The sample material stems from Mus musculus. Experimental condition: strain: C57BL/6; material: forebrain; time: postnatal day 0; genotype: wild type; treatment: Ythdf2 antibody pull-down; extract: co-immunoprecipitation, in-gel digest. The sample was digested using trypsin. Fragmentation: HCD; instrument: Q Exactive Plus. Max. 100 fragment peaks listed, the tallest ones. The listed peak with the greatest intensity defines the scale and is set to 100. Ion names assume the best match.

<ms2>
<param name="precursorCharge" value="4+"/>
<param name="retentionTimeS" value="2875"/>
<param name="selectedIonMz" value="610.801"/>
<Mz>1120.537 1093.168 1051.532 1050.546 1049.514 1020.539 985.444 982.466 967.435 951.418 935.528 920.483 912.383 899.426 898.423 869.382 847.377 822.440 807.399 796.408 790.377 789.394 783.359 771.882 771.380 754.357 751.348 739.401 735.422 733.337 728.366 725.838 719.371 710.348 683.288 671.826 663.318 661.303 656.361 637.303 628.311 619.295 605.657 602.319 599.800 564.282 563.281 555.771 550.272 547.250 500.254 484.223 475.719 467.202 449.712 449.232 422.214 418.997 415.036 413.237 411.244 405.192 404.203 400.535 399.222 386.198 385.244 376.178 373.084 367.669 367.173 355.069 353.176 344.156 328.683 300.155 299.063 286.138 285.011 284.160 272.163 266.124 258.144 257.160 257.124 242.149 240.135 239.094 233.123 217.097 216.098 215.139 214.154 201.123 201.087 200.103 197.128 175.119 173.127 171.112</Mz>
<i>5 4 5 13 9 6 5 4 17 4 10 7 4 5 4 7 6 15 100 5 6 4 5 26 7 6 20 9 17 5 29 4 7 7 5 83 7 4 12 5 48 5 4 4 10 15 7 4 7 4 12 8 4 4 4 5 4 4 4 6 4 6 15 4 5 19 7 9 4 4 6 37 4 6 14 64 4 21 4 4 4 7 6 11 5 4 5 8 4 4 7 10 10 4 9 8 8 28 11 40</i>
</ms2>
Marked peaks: 175.119 [y1 +R], 656.361 [y5], 328.683 [y5++], 771.380 [y6 +D], 386.198 [y6++], 500.254 [y8++ +ID], 564.282 [y9++ +Q], 599.800 [y10++ +A], 628.311 [y11++ +G], 671.826 [y12++ +S], 728.366 [y13++ +L], 771.882 [y14++ +S], 422.214 [b3 +[Carbamidomethyl]-NLH], 550.272 [b4 +Q], 637.303 [b5 +S], 751.348 [b6 +N], 376.178 [b6++], 898.423 [b7 +F], 449.712 [b7++], 985.444 [b8 +S], 411.244 [y3-NH3], 754.357 [y6-NH3], 869.382 [y7-NH3], 982.466 [y8-NH3], 555.771 [y9-NH3++], 663.318 [y12-NH3++], 719.371 [y13-H2O++], 404.203 [b3-H2O], 405.192 [b3-NH3], 619.295 [b5-H2O], 733.337 [b6-H2O], 367.173 [b6-H2O++], 367.669 [b6-NH3++], 967.435 [b8-H2O], 484.223 [b8-H2O++], 257.160 [a2], 173.127 [internal SL-CO], 200.103 [internal AQ], 201.123 [internal SL], 214.154 [internal QI-CO], 216.098 [internal QS], 240.135 [internal LSG-H2O], 242.149 [internal QI], 257.124 [internal GAQ], 258.144 [internal LSG], 266.124 [internal HQ], 344.156 [internal SGAQ], 467.202 [internal HQSN], 899.426 [b7 M+1]
Ranked matches:
1. [Carbamidomethyl]-NLHQSNFSLSGAQIDDNNPRR, probability 0.55
2. NLH[Carbamidomethyl]QSNFSLSGAQIDDNNPRR, probability 0.15
3. other, probability 0.30
Same sequence; the site is what is uncertain.
Measured neutral mass: 2439.175 Da